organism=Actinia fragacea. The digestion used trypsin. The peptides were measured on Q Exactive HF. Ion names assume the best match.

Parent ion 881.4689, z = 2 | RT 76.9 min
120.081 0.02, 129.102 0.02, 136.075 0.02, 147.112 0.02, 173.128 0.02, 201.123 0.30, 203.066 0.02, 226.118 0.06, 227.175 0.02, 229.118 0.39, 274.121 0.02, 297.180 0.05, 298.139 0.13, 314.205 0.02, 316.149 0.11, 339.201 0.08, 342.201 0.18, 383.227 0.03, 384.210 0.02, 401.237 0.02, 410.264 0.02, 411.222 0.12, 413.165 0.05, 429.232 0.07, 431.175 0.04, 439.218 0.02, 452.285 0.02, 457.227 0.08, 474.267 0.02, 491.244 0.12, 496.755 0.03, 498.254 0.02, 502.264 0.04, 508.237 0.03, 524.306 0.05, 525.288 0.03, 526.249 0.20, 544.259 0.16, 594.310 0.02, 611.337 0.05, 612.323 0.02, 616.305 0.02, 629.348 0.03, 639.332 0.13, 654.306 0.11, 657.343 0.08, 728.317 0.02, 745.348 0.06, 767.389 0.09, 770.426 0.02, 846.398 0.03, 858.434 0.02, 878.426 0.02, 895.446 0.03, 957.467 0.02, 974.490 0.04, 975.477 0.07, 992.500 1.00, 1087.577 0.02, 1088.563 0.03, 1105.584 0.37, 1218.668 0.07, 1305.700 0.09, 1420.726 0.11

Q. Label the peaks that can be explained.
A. 147.112 = y1 +K, 491.244 = y4 +NET, 654.306 = y5 +Y, 767.389 = y6 +L, 895.446 = y7 +Q, 992.500 = y8 +P, 496.755 = y8^2, 1105.584 = y9 +L, 1218.668 = y10 +I, 1305.700 = y11 +S, 1420.726 = y12 +D, 229.118 = b2 +DL, 342.201 = b3 +L, 457.227 = b4 +D, 544.259 = b5 +S, 657.343 = b6 +I, 770.426 = b7 +L, 129.102 = y1-18, 878.426 = y7-17, 974.490 = y8-18, 975.477 = y8-17, 1087.577 = y9-18, 1088.563 = y9-17, 439.218 = b4-18, 526.249 = b5-18, 639.332 = b6-18, 201.123 = a2, 314.205 = a3, 429.232 = a4, 629.348 = a6, 203.066 = internal DS, 226.118 = internal PQ, 227.175 = internal LL, 298.139 = internal LDS-18, 316.149 = internal LDS, 339.201 = internal LPQ, 452.285 = internal ILPQ, 502.264 = internal PQLY, 616.305 = internal PQLYN, 745.348 = internal PQLYNE, 136.075 = imm. Y

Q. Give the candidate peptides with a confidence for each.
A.
1. DLLDSILPQLYNETK | almost certain

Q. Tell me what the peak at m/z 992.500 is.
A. For m/z 992.500, the assignment is y8: the last 8 residues (PQLYNETK), charge 1+.

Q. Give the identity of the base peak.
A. The peak at m/z 992.500 is assigned to y8, which represents the last 8 residues (PQLYNETK), charge 1+.

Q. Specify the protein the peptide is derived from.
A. Cullin-associated NEDD8-dissociated protein 1-like isoform X1 (LOC116298808, A0A6P8I7D8, Actinia tenebrosa), residues 1046 to 1060.